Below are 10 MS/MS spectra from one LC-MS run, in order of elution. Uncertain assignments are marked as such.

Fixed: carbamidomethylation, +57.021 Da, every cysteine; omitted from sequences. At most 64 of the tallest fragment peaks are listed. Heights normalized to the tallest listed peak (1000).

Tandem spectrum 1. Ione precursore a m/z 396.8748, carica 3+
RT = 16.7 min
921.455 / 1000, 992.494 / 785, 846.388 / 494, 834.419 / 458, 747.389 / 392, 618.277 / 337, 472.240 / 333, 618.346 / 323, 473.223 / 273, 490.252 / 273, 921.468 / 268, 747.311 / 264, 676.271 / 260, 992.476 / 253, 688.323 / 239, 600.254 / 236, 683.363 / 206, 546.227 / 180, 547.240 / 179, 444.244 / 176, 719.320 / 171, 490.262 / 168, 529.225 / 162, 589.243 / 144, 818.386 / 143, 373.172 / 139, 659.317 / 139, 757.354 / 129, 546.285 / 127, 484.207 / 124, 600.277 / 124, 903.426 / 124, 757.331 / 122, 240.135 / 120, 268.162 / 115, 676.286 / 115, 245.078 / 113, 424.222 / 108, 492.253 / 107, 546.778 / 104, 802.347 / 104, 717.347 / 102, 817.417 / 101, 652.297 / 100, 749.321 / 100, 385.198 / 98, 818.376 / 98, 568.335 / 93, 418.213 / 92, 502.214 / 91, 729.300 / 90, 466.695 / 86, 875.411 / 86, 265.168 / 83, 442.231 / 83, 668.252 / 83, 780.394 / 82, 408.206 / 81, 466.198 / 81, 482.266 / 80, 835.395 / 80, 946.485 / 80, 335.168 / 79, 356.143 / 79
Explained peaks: {"y8+": 921.455, "y9+": 992.494, "y7+": 834.419, "y6+": 747.389, "y4-H2O+": 472.240, "y5+": 618.346, "y4-NH3+": 473.223, "y4+": 490.252, "int(EKD)": 373.172, "y10++": 546.285, "b3+": 268.162, "b5-H2O+": 424.222, "int(EKDE)": 502.214, "b5+": 442.231}
Leading candidate: PVASSEKDEVK (0.99)
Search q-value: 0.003
Species: Chryseobacterium nematophagum

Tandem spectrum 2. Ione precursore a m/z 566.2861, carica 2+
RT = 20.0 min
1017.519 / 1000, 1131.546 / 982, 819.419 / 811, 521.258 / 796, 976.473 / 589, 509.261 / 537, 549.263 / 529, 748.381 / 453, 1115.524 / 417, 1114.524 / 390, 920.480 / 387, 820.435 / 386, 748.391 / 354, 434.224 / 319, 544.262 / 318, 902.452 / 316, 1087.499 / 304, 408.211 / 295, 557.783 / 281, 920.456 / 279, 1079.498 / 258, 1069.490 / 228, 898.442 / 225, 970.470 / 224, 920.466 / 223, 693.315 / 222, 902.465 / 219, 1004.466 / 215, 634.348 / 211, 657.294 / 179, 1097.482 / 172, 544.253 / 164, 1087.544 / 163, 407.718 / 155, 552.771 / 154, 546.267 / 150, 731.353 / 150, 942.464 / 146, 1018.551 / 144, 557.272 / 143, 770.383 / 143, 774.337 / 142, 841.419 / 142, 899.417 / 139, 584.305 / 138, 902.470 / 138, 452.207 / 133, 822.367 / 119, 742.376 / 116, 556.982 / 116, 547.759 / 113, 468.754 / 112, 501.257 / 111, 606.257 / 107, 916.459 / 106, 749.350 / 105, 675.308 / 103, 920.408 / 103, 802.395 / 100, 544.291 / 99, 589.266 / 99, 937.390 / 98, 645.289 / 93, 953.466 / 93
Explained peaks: {"y10+": 1017.519, "y8+": 819.419, "y5+": 521.258, "y10++": 509.261, "y7+": 748.381, "y4+": 434.224, "y9-H2O+": 902.452, "y9+": 920.466, "y7-NH3+": 731.353, "int(PTANIS)": 584.305, "y8-NH3+": 802.395}
Leading candidate: NPTANISASQ(+0.98)K (0.95)
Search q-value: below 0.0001

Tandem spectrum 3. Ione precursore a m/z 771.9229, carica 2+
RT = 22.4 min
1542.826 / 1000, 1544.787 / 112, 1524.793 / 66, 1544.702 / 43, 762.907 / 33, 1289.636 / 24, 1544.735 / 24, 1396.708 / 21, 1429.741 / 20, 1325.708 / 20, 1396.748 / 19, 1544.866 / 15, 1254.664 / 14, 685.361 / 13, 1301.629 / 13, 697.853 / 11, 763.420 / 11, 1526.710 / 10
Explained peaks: {"precursor-H2O++": 762.907, "b11+": 1325.708, "b12+": 1396.748, "b10+": 1254.664, "precursor-NH3++": 763.420}
Leading candidate: SLYRHQIIQ(+0.98)NAAK (0.15); alternatively SLYRHQ(+0.98)IIQNAAK (0.15); alternatively SLYRHQIIQN(+0.98)AAK (0.10)
Same sequence; the site is what is uncertain.

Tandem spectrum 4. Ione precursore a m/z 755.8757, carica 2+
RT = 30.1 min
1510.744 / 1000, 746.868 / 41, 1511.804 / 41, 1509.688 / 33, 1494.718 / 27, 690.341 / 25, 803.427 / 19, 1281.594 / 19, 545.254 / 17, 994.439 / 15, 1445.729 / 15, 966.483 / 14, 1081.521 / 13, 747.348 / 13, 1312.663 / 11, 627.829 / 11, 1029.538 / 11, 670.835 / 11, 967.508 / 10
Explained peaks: {"precursor+": 1510.744, "precursor-H2O++": 746.868, "y6+": 690.341, "y7+": 803.427, "y11+": 1281.594, "b5+": 545.254, "y8+": 966.483, "y9+": 1081.521, "precursor-NH3++": 747.348}
Leading candidate: KTAEDYLGQ(+0.98)EVTR (0.85)
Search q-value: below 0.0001
Species: Chryseobacterium nematophagum

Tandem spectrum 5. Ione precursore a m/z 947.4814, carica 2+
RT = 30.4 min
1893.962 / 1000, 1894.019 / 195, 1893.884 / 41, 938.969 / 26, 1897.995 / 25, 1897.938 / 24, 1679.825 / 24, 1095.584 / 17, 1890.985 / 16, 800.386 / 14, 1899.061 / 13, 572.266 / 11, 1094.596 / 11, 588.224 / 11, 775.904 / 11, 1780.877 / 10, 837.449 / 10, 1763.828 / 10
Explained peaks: {"precursor+": 1893.962, "precursor-NH3++": 938.969, "y15+": 1679.825, "b7+": 800.386, "b5+": 572.266, "y10+": 1094.596, "y16+": 1780.877, "y7+": 837.449, "y16-NH3+": 1763.828}
Leading candidate: ITQNDQ(+0.98)VGSIKFENATK (0.65); alternatively ITQ(+0.98)NDQVGSIKFENATK (0.20)
Same sequence; the site is what is uncertain.

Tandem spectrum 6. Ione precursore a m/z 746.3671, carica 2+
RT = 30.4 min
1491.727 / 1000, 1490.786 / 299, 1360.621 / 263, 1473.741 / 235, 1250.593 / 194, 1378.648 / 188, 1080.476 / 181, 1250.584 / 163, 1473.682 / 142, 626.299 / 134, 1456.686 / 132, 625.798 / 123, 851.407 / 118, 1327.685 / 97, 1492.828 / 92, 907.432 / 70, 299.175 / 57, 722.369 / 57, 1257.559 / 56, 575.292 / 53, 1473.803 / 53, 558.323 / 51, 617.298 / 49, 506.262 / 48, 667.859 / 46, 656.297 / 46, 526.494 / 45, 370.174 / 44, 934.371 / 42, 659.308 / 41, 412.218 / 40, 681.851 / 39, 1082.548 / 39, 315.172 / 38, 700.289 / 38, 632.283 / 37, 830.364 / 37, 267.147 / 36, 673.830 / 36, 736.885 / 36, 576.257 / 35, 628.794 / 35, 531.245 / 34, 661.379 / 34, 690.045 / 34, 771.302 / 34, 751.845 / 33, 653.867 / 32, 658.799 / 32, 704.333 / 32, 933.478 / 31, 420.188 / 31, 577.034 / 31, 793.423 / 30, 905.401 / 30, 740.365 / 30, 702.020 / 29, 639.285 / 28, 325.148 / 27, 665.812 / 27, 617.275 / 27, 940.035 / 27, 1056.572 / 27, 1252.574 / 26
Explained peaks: {"precursor+": 1491.727, "y11-H2O+": 1360.621, "y11+": 1378.648, "y8+": 1080.476, "y10+": 1250.584, "y10++ 13C": 626.299, "y10++": 625.798, "y6+": 851.407, "b3+": 299.175, "y5+": 722.369, "y4+": 575.292, "int(FHQY)": 576.257, "y10-NH3++": 617.275}
Leading candidate: IQGLNN(+0.98)EFHQYK (0.70); alternatively IQGLN(+0.98)NEFHQYK (0.30)
Same sequence; the site is what is uncertain.
Species: Chryseobacterium nematophagum

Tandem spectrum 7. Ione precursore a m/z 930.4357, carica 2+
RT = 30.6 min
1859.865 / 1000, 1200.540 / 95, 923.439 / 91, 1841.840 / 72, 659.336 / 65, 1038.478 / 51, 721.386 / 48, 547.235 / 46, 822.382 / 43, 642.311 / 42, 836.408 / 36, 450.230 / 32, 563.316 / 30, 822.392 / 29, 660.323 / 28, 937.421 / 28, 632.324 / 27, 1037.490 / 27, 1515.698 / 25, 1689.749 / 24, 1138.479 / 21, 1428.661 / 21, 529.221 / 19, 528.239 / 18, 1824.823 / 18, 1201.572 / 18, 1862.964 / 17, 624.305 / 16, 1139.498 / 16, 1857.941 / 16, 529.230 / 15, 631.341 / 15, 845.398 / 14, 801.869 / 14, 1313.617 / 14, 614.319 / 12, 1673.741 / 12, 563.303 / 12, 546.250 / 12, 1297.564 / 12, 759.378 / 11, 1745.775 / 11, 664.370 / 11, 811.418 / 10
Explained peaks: {"precursor+": 1859.865, "y11+": 1200.540, "y9+": 923.439, "y7+": 721.386, "b6+": 547.235, "b7-H2O+": 642.311, "y8+": 836.408, "y4+": 450.230, "y5+": 563.316, "b7+": 660.323, "b9+": 937.421, "a7+": 632.324, "y10+": 1037.490, "y14+": 1515.698, "y16+": 1689.749, "y13+": 1428.661, "b6-H2O+": 529.221, "b11+": 1139.498, "y16++": 845.398, "y15++": 801.869, "y12+": 1313.617, "b13+": 1297.564, "y6+": 664.370}
Leading candidate: LGSSSN(+0.98)IYNSDGTLSSTR (0.65); alternatively LGSSSNIYN(+0.98)SDGTLSSTR (0.30)
Same sequence; the site is what is uncertain.

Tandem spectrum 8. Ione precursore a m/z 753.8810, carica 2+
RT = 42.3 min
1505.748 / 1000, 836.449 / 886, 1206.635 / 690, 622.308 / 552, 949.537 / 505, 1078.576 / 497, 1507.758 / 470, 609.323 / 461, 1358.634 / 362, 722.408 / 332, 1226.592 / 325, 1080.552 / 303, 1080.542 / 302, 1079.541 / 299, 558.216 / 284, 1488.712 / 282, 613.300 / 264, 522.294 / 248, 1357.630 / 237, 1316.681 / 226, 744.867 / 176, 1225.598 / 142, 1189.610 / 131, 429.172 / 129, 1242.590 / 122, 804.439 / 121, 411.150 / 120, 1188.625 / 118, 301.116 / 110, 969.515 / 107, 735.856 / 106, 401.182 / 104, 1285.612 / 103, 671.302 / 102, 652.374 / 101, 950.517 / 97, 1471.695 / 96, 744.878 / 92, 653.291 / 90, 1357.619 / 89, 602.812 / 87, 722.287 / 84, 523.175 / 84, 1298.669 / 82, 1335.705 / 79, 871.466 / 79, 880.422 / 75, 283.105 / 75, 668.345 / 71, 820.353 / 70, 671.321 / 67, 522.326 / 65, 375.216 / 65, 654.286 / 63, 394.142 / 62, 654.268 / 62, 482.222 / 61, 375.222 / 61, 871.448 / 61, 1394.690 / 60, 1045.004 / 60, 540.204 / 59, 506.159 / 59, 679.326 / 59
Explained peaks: {"y7+": 836.449, "y10+": 1206.635, "y8+": 949.537, "y9+": 1078.576, "y5+": 609.323, "y6+": 722.408, "b5+": 558.216, "y4+": 522.294, "y11-H2O+": 1316.681, "precursor-H2O++": 744.867, "y10-NH3+": 1189.610, "b4+": 429.172, "y10-H2O+": 1188.625, "b3+": 301.116, "b6+": 671.302, "b6-H2O+": 653.291, "b8-H2O+": 880.422, "b3-H2O+": 283.105, "b6-NH3+": 654.268, "y3+": 375.222, "b5-H2O+": 540.204}
Leading candidate: GN(+0.98)QQEINLSFVEK (0.55); alternatively GNQ(+0.98)QEINLSFVEK (0.45)
Same sequence; the site is what is uncertain.
Species: Chryseobacterium nematophagum

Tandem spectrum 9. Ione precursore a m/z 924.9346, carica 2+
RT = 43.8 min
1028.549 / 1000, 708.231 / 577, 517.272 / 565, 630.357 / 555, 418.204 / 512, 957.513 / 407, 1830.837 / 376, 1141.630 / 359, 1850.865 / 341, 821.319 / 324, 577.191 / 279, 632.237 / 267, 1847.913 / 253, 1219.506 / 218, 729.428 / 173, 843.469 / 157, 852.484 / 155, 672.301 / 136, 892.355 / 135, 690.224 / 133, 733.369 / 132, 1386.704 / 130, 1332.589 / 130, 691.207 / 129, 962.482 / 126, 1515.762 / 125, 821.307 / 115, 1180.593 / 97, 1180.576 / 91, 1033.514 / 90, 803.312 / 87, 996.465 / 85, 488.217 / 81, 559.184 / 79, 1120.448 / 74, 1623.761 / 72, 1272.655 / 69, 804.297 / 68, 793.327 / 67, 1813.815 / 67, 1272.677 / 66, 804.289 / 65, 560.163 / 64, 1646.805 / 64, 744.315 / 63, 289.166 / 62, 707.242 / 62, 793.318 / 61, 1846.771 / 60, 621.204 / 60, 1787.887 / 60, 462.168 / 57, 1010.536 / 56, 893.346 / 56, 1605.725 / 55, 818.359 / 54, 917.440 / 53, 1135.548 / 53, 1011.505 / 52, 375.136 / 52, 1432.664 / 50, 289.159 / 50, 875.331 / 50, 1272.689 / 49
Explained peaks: {"y9+": 1028.549, "b6+": 708.231, "y4+": 517.272, "y5+": 630.357, "y3+": 418.204, "y8+": 957.513, "y10+": 1141.630, "b7+": 821.319, "b5+": 577.191, "b11+": 1219.506, "y6+": 729.428, "y7+": 843.469, "b8+": 892.355, "b6-H2O+": 690.224, "y12+": 1386.704, "b12+": 1332.589, "b6-NH3+": 691.207, "y13+": 1515.762, "b7-H2O+": 803.312, "int(Q(+0.98)NMI)": 488.217, "b5-H2O+": 559.184, "b10+": 1120.448, "y11+": 1272.677, "b7-NH3+": 804.289, "b5-NH3+": 560.163, "y14+": 1646.805, "a7+": 793.318, "y9-H2O+": 1010.536, "int(MQ(+0.98)N)": 375.136, "y2+": 289.159, "b8-NH3+": 875.331}
Leading candidate: SDMQ(+0.98)NMIANNVIVENR (0.95)
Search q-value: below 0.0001

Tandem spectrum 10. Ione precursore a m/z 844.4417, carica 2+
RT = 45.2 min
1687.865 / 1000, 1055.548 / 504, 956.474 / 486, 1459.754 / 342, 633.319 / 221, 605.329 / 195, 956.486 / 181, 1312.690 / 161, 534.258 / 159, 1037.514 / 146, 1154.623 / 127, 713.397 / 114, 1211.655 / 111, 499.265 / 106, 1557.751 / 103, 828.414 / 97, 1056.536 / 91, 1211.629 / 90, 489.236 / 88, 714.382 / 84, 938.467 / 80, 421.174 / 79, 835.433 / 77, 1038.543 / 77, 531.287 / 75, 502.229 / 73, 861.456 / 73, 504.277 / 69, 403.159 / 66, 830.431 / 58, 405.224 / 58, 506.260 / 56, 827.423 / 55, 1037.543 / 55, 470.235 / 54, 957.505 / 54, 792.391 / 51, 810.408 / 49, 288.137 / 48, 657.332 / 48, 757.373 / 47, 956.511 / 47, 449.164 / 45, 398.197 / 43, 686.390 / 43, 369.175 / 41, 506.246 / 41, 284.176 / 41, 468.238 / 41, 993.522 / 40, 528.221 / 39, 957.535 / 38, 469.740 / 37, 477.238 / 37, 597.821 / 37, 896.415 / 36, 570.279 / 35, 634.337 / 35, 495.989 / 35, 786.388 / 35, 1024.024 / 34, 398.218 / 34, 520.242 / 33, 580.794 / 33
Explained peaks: {"precursor+": 1687.865, "y9+": 1055.548, "y8+": 956.474, "y13+": 1459.754, "b6+": 633.319, "a6+": 605.329, "y12+": 1312.690, "b5+": 534.258, "y10+": 1154.623, "y6+": 713.397, "y4+": 499.265, "y14-NH3+": 1557.751, "y7+": 828.414, "y11+": 1211.629, "b7-H2O+": 714.382, "y8-H2O+": 938.467, "int(DFTG)": 421.174, "precursor-H2O++": 835.433, "a5+": 506.260, "y9-H2O+": 1037.543, "y8-NH3++": 470.235, "y7-H2O+": 810.408, "y2+": 284.176, "y8-H2O++": 469.740, "b4+": 477.238, "y11-NH3++": 597.821, "y3+": 398.218}
Leading candidate: LDFTGVVQN(+0.98)TITNHK (0.65); alternatively LDFTGVVQ(+0.98)NTITNHK (0.35)
Same sequence; the site is what is uncertain.
Species: Chryseobacterium nematophagum

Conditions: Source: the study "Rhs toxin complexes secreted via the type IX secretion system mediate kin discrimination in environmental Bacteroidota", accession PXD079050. Sample source (organism): Chryseobacterium nematophagum. Cleaved with trypsin. The measurements were made on timsTOF HT.